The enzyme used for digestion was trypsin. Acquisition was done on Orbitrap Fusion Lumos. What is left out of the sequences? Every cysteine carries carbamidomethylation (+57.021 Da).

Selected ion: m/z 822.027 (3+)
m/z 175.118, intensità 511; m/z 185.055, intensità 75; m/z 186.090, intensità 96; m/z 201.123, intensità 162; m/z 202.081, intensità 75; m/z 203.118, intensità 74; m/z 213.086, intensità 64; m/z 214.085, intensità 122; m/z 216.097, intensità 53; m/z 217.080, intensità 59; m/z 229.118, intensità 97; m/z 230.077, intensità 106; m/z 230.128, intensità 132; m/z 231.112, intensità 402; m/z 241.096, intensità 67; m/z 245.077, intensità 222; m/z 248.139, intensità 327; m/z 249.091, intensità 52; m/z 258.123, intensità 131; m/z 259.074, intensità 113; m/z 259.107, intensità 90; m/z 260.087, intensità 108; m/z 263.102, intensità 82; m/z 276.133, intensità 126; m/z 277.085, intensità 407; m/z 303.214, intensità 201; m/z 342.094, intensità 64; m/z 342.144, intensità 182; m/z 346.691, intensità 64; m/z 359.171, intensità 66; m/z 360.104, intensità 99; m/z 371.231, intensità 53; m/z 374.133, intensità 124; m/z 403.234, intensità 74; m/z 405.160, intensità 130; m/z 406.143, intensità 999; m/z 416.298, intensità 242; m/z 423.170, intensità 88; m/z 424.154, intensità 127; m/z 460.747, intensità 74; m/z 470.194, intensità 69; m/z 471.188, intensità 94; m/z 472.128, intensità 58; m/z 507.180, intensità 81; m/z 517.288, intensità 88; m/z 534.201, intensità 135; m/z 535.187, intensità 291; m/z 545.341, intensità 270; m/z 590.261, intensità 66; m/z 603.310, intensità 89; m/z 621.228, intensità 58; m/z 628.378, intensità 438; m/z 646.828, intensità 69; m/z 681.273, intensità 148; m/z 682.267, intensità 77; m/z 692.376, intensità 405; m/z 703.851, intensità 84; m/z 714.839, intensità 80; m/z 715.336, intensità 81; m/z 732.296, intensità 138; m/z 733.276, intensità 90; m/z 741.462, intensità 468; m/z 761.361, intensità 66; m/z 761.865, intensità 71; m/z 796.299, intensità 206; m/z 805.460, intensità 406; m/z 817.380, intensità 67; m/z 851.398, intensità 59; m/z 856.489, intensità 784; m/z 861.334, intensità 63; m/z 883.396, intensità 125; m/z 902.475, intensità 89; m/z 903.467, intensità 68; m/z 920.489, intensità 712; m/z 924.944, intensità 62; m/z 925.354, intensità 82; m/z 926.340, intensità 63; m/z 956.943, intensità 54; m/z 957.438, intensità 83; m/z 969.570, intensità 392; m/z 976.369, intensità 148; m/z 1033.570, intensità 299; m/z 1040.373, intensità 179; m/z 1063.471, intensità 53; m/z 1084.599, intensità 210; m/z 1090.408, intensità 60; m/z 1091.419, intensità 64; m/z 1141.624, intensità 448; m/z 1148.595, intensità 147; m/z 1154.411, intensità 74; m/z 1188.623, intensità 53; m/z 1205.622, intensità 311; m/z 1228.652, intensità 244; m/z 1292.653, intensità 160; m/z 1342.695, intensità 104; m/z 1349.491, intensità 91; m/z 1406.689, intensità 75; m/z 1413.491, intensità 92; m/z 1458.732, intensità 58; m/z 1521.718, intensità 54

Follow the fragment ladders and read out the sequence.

Neutral precursor mass: 2463.059 Da, from m/z 822.027 at charge 3+.

Beginning at water plus a proton (19.018), read the y ions from the C-terminus:
y1 175.118: +156.100 = R
y2 303.214: +128.096 = K
y3 416.298: +113.084 = L/I
y4 545.341: +129.043 = E
y5 692.376: +147.035 = M(+15.99)
y6 805.460: +113.084 = L/I
y7 920.489: +115.029 = D
y8 1033.570: +113.081 = L/I
y9 1148.595: +115.025 = D
y10 1205.622: +57.027 = G
y11 1292.653: +87.031 = S
y12 1406.689: +114.036 = N
y13 1521.718: +115.029 = D
The gap from the last y ion to the whole peptide (MH+) is 942.35, which corresponds to a stretch of undetermined residues

Reading from the N-terminal end, the b series starts at a proton (1.007):
b2 276.133: +275.126 = possibly F + Q, or K + M(+15.99)
b3 423.170: +147.037 = M(+15.99)

Across the two ladders, b 423.170 to the complement of y 1521.718: 520.19 = a stretch of undetermined residues

Result: (275.126 Da)M[Oxidation](520.19 Da)DNSGDLDLM[Oxidation]ELKR, incomplete where a mass is shown. Any L could be I.

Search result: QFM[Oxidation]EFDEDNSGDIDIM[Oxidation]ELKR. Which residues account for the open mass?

275.126 = QF (calculated 275.127)
520.19 = EFDE (calculated 520.181)
The whole peptide comes to 2463.057 Da, against 2463.059 measured.

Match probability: 99%
Peak assignments: y1 = 175.118; y2 = 303.214; y3 = 416.298; y4 = 545.341; y5 = 692.376; y5^2 = 346.691; y6 = 805.460; y6^2 = 403.234; y7 = 920.489; y7^2 = 460.747; y8 = 1033.570; y8^2 = 517.288; y9 = 1148.595; y10 = 1205.622; y10^2 = 603.310; y11 = 1292.653; y11^2 = 646.828; y12 = 1406.689; y12^2 = 703.851; y13 = 1521.718; y13^2 = 761.361; y15^2 = 883.396; y16^2 = 956.943; b2 = 276.133; b3 = 423.170; y5-CH4SO = 628.378; y6-CH4SO = 741.462; y7-CH4SO = 856.489; y7-H2O = 902.475; y7-NH3 = 903.467; y8-CH4SO = 969.570; y9-CH4SO = 1084.599; y10-CH4SO = 1141.624; y11-CH4SO = 1228.652; y12-CH4SO = 1342.695; y14-NH3^2 = 817.380; y15-CH4SO^2 = 851.398; b2-H2O = 258.123; b2-NH3 = 259.107; b3-CH4SO = 359.171; b3-H2O = 405.160; b3-NH3 = 406.143; b4-H2O = 534.201; b4-NH3 = 535.187; b5-H2O = 681.273; b6-H2O = 796.299; b8-H2O = 1040.373; b9-H2O = 1154.411; b12-H2O = 1413.491; a2 = 248.139; internal-DI-CO = 201.123; internal-NS = 202.081; internal-DE-CO = 217.080; internal-DI = 229.118; internal-DN = 230.077; internal-DE = 245.077; internal-M[Oxidation]E-CO = 249.091; internal-M[Oxidation]E-H2O = 259.074; internal-SGD = 260.087; internal-FD = 263.102; internal-M[Oxidation]E = 277.085; internal-DED-H2O = 342.094; internal-DED = 360.104; internal-ELK = 371.231; internal-DNSG = 374.133; internal-FM[Oxidation]E = 424.154; y13^2 iso1 = 761.865; y16^2 iso1 = 957.438